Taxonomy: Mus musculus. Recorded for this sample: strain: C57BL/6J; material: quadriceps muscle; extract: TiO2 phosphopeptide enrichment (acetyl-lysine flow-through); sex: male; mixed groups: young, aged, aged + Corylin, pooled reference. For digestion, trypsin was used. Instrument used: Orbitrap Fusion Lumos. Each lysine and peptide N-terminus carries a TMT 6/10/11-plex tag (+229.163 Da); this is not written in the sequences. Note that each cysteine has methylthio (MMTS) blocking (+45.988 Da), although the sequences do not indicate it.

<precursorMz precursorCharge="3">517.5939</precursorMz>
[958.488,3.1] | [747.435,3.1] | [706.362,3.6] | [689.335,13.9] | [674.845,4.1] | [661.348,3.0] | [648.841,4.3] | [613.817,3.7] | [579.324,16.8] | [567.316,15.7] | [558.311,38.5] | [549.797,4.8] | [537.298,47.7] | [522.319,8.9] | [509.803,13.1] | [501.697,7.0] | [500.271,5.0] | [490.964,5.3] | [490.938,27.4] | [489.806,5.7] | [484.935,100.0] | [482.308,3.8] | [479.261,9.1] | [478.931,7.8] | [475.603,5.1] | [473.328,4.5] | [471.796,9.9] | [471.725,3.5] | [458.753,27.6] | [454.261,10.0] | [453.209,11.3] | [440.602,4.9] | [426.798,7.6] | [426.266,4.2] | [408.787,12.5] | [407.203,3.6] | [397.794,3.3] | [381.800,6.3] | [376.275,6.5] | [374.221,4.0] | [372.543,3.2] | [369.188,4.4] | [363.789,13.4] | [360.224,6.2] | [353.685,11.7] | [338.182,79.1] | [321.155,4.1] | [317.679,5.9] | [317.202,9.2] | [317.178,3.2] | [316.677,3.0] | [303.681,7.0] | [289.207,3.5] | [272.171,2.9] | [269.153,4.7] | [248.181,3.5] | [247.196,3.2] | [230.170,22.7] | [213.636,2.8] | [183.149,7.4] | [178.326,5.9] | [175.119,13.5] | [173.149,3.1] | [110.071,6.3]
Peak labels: 175.12 is y1; 338.18 is y2; 453.21 is y3; 706.36 is y5; 353.69 is y5^2+; 458.75 is y7^2+; 317.20 is b1; 454.26 is b2; 321.16 is y2-17; 689.34 is y5-17; 500.27 is y8-98^2+; 537.30 is b3-98; 269.15 is b3-98^2+; 317.68 is b4-98^2+; 747.44 is b5-98; 374.22 is b5-98^2+; 558.31 is b8-98^2+; 289.21 is a1; 426.27 is a2; 484.94 is p-98^3+; 369.19 is PRD internal; 579.32 is PIPRD internal; 110.07 is immonium H; 230.17 is cleaved tag
Putative IDs:
1. SHT[+79.9663]PIPRDYR | 99%
Modifications: phosphorylation on T3
Chemical formula: C62[13C]4H105N19[15N]O21P
Calculated mass: 1549.7605 Da
Mass error: -0.4 ppm
Bonds covered: 7 of 9
Source protein: Myozenin-3 (Myoz3, Q8R4E4)
Location: 177-186
Organism: Mus musculus
Observed mass: 1549.760 Da